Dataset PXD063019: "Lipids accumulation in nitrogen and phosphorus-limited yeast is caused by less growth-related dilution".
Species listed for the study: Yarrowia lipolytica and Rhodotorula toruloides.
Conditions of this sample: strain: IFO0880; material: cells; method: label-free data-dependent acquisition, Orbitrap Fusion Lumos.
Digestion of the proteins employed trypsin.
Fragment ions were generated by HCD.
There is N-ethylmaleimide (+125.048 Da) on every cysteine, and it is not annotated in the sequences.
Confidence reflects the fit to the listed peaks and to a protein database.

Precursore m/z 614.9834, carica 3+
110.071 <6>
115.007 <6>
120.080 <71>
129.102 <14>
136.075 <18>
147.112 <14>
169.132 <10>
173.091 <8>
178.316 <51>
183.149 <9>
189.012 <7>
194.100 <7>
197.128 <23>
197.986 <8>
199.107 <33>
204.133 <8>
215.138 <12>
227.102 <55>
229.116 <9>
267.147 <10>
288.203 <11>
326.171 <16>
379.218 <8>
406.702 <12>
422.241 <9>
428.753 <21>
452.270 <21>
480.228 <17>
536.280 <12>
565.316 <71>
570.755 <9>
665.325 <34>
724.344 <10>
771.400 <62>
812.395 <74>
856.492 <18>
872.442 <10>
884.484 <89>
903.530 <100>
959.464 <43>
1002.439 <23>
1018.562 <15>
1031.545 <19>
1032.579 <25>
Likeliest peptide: VTDRELGIFFENFAGK [almost certain]
Formula: C85H127N21O25; Precursor mass error: -1.5 ppm; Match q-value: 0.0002; Neutral mass: 1841.928 Da; Residues whose order the peaks leave open: T2-G7, F13-A14
Peak identities:
  884.484 b8
  812.395 y7
  120.080 imm F
  771.400 b7
  959.464 y8
  665.325 y6
  1031.545 b9
  856.492 a8
  480.228 y8++
  129.102 y1-H2O
  147.112 y1
  536.280 y5
  406.702 y7++
  872.442 y15++
  422.241 y4
  204.133 y2